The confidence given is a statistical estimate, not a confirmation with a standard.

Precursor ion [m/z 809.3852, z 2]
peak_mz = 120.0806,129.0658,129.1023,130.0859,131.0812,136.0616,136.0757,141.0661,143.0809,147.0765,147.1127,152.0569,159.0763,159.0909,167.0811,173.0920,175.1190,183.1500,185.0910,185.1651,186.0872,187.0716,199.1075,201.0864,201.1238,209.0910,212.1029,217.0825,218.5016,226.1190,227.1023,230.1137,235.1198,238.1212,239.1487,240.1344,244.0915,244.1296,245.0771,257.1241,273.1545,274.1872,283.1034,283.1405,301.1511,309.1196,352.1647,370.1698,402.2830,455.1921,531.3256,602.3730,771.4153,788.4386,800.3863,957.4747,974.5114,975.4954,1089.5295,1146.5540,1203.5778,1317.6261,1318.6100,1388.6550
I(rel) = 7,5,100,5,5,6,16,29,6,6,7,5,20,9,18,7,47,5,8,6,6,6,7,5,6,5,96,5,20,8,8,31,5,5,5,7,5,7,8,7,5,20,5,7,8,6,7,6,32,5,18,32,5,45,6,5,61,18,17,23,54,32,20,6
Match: GTAANGGDGEWAEKVR (secure)
Modified residues: none | Formula: C67H104N22O25 | Calculated mass: 1616.7543 Da | Observed mass: 1616.756 Da
Matched peaks: 131.0812 [a_2], 141.0661 [b_2-H2O], 143.0809 [int AA], 159.0763 [b_2], 159.0909 [imm. W], 173.0920 [int TA], 175.1190 [y_1], 186.0872 [int AN], 187.0716 [int GE], 201.0864 [int AE], 212.1029 [b_3-H2O], 226.1190 [int TAA-H2O], 230.1137 [b_3], 244.1296 [int TAA], 257.1241 [int AAN], 273.1545 [a_4], 274.1872 [y_2], 283.1405 [b_4-H2O], 301.1511 [b_4], 402.2830 [y_3], 455.1921 [b_6-NH3], 531.3256 [y_4], 771.4153 [y_6-NH3], 788.4386 [y_6], 800.3863 [parent-H2O++], 957.4747 [y_8-NH3], 974.5114 [y_8], 1089.5295 [y_9], 1146.5540 [y_10], 1203.5778 [y_11], 1317.6261 [y_12], 1388.6550 [y_13]

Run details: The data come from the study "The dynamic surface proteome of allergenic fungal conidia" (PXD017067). Sample details: organism: Alternaria alternata; material: resting conidia. The digest was prepared with trypsin. Acquired on Q Exactive.